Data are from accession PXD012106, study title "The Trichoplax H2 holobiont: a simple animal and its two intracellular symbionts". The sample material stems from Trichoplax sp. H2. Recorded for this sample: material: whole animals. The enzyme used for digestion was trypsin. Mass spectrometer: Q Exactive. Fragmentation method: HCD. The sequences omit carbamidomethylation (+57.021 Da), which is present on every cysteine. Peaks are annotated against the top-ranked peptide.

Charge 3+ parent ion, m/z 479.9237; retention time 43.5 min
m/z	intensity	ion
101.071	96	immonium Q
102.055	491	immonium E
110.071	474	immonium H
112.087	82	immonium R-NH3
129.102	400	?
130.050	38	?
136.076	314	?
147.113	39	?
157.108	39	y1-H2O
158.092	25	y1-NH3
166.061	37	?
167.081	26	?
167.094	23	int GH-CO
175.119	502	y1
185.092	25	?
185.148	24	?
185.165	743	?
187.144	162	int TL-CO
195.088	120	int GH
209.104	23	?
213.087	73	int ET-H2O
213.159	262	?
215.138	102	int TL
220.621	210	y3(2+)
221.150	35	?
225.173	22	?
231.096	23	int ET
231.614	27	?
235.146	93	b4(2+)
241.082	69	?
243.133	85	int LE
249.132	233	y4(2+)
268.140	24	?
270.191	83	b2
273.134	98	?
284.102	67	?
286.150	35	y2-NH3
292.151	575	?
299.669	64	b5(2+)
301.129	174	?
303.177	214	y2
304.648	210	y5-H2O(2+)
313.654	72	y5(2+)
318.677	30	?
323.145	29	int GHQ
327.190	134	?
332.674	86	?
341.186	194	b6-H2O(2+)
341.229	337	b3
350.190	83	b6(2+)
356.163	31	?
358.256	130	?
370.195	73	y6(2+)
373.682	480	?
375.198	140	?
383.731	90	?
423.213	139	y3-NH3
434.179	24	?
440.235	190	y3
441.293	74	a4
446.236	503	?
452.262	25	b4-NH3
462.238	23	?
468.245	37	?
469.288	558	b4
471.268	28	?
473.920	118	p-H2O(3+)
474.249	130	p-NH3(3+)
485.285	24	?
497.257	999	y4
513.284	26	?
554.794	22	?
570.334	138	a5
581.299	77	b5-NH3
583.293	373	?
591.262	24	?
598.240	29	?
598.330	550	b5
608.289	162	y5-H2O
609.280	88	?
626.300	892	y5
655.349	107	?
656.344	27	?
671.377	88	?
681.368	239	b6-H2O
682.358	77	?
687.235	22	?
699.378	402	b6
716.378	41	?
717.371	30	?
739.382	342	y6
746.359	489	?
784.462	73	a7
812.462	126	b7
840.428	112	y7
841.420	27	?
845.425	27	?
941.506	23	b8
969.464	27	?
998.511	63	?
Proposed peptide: RIAQETLEGHQR (prob. 99%)
PTMs: none
Calculated monoisotopic mass: 1436.7484 Da
Explained intensity: 60%
Backbone bonds with an ion: 10 of 11
Observed mass: 1436.749 Da
Order taken from the database: R1-I2
Likely also present: LVYHAAER (2+), giving b2 213.159, y3 375.198, y4 446.236, b4 513.284, y5 583.293, y6 746.359, y7 845.425